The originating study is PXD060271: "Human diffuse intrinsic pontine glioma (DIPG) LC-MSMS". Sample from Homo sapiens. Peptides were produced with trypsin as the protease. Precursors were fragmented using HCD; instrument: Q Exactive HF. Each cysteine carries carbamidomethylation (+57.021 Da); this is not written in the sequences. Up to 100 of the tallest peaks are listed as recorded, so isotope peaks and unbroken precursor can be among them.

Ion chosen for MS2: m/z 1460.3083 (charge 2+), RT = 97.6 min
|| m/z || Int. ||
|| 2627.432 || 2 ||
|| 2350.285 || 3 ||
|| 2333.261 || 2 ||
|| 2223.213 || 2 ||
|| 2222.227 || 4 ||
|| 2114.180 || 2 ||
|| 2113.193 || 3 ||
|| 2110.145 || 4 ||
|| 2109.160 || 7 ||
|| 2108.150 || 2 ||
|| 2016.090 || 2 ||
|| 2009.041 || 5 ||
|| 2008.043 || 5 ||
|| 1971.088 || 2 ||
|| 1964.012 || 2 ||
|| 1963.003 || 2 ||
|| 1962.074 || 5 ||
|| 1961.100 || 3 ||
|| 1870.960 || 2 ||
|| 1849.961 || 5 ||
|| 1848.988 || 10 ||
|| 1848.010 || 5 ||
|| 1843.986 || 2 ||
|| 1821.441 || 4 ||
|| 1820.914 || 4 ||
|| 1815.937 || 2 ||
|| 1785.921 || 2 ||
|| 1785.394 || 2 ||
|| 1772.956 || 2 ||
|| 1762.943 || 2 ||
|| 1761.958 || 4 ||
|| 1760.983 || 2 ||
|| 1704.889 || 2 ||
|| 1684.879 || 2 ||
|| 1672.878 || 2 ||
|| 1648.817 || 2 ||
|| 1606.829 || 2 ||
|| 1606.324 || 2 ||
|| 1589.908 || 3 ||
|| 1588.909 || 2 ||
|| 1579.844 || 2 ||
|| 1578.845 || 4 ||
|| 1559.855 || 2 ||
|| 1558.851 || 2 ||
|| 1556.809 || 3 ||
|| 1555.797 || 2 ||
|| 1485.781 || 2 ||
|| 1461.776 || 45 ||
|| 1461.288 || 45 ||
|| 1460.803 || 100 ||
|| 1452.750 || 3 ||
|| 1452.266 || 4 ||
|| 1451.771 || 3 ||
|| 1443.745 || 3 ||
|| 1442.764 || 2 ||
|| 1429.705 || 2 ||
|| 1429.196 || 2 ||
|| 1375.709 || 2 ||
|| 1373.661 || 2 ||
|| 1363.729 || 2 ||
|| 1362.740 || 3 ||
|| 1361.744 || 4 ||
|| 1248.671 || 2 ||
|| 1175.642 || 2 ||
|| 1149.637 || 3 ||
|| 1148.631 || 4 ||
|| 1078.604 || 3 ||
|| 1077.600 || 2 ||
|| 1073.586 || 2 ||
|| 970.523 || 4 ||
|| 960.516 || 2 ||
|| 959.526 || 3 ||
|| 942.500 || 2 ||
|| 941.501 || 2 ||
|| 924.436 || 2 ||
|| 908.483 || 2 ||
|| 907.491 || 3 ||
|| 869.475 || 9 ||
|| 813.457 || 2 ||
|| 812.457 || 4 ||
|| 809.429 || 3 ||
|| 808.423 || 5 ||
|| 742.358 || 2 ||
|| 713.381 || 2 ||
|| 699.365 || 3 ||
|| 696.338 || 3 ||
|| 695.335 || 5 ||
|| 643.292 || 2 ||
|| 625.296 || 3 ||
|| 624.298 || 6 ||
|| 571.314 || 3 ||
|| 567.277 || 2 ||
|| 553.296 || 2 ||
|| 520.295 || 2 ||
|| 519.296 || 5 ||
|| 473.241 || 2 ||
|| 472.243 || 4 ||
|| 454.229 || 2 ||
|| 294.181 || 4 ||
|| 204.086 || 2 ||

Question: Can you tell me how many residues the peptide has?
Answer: It has 29 residues.

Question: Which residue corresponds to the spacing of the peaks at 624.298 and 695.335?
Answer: It works out to 71.037, which fits alanine (A) (residue mass 71.037).

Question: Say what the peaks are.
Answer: y2 294.181 | y5 567.277 | y6 624.298 | y7 695.335 | y8 808.423 | y9 907.491 | y11 1077.600 | y12 1148.631 | y14 1361.744 | y16 1588.909 | y18 1760.983 | y19 1848.010 | y20 1961.100 | y21 2108.150 | b5 472.243 | b6 571.314 | b7 699.365 | b8 812.457 | b9 959.526 | b15 1558.851 | b16 1672.878 | b5-H2O 454.229 | b6-H2O 553.296 | b9-H2O 941.501 | b14-NH3 1442.764 | p-NH3^2+ 1451.771 | y6 isotope 625.296 | y7 isotope 696.338 | y8 isotope 809.429 | b8 isotope 813.457 | b9-H2O isotope 942.500 | y11 isotope 1078.604 | y12 isotope 1149.637 | y14 isotope 1362.740 | p-NH3^2+ isotope 1452.266 | b15 isotope 1559.855 | y16 isotope 1589.908

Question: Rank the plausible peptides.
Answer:
  VAETAVQLFISGDKVNVAGLVLAGSADFK (confidence 99%)